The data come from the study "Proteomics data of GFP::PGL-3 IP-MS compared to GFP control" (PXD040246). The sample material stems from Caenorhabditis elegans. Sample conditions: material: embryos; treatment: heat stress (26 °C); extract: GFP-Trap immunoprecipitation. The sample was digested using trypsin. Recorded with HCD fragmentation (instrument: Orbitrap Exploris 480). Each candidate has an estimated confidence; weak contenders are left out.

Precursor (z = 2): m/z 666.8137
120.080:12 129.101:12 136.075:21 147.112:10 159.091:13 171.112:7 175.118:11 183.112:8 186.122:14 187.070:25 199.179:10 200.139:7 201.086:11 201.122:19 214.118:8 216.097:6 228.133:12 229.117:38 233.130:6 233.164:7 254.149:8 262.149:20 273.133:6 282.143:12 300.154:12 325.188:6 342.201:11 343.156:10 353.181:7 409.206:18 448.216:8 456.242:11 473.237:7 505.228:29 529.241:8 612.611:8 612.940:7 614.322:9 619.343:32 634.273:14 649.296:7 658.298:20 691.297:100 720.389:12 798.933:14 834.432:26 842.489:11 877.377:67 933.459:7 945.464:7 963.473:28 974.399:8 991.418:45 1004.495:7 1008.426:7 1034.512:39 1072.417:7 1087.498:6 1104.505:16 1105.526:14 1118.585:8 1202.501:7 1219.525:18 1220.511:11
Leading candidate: IDLNWGEGGESR
Reliability: 99%
Runners-up: none in contention
Modified residues: none
Chemical formula: C56H85N17O21
Explained intensity: 51%
Cleavages seen: 10 of 11
Protein match: Serine/threonine-protein phosphatase 2A regulatory subunit rsa-1 (rsa-1, O02217)
Residues: 71-82
Precursor neutral mass: 1331.613 Da
Order not fixed by the main ion series: G9-E10
Labelled peaks:
imm(W) 159.091
y1 175.118
int. GE 187.070
int. LN-CO 200.139
a2 201.122
int. LN 228.133
b2 229.117
y2 262.149
b3 342.201
y4 448.216
b4 456.242
y5 505.228
int. DLNW 529.241
y6 634.273
parent-NH3++ 658.298
y7 691.297
y8 877.377
y9-NH3 974.399
y9 991.418
y10 1104.505
y11-NH3 1202.501
y11 1219.525